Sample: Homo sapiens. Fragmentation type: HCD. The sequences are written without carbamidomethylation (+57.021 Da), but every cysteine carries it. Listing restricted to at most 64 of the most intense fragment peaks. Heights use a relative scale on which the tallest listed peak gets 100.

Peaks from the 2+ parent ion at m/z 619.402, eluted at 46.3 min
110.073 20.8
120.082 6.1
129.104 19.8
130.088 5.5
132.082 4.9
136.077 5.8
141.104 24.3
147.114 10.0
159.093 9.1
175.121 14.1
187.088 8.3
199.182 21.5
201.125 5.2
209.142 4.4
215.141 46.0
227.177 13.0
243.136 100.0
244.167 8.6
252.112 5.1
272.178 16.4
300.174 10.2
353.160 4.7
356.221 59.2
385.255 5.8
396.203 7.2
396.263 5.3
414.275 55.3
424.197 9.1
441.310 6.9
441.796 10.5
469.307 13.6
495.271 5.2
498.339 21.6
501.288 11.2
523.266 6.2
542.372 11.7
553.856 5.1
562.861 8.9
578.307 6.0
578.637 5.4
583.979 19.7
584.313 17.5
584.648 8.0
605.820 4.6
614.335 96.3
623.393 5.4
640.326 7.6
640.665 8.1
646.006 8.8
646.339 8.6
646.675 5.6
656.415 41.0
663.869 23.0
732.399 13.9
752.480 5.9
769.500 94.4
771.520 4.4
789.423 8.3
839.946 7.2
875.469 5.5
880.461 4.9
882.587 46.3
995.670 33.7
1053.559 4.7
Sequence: LELILNKPGLK
Probability: 99%
Elemental formula: C58H104N14O15
Theoretical neutral mass: 1236.7806 Da
Bonds covered: 8 of 10
Precursor neutral mass: 1236.789 Da
Residues whose order the peaks leave open: P8-L10
Peak annotations:
  129.104 y1-H2O
  130.088 y1-NH3
  147.114 y1
  199.182 internal-LI-CO
  215.141 a2
  227.177 internal-LI
  243.136 b2
  356.221 b3
  385.255 y7 2+
  396.263 y4-H2O
  414.275 y4
  441.310 a4
  441.796 y8 2+
  469.307 b4
  498.339 y9 2+
  542.372 y5
  553.856 y10-H2O 2+
  562.861 y10 2+
  656.415 y6
  752.480 y7-NH3
  769.500 y7
  882.587 y8
  995.670 y9